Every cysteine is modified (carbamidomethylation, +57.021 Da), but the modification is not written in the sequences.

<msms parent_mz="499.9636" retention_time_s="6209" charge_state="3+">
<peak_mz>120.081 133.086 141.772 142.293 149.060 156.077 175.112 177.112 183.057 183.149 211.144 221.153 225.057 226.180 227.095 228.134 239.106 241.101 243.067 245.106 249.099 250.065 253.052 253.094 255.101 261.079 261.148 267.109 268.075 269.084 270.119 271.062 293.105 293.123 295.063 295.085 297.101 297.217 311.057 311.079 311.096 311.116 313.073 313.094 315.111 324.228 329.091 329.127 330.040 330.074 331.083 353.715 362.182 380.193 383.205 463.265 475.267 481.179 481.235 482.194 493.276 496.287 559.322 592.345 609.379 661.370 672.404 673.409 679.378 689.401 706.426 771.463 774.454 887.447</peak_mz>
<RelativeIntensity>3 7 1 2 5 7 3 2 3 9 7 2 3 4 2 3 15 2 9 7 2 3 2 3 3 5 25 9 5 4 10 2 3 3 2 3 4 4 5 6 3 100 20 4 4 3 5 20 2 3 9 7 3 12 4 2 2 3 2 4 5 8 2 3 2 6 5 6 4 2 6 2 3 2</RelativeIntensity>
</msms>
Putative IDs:
  EHLLVSIPLLINH (0.99)
Monoisotopic mass: 1496.8715 Da
Mass error: -1.7 ppm
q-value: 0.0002
Protein match: Exportin-2 (CSE1L, P55060)
Position in protein: 498-510
Residues whose order the peaks leave open: E1-H2, P8-L9
Labelled peaks: y1 156.077; b2-H2O 249.099; y2-NH3 253.094; b2 267.109; y2 270.119; internal-IPL 324.228; y6++ 353.715; b3-H2O 362.182; b3 380.193; y3 383.205; b4-H2O 475.267; b4 493.276; y4 496.287; b5 592.345; b6-H2O 661.370; b6 679.378; y6-NH3 689.401; y6 706.426; b7-H2O 774.454

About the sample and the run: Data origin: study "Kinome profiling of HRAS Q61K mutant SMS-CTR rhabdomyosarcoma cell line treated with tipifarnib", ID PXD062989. The sample was obtained from Homo sapiens. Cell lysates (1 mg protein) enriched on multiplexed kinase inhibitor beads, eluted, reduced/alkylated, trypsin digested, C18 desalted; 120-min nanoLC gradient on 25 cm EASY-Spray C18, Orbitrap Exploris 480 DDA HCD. Conditions of this sample: strain: SMS-CTR; material: rhabdomyosarcoma cell line; genotype: HRAS Q61K mutant; extract: multiplexed kinase inhibitor bead enrichment. The proteins had been digested by trypsin. Fragmented by HCD.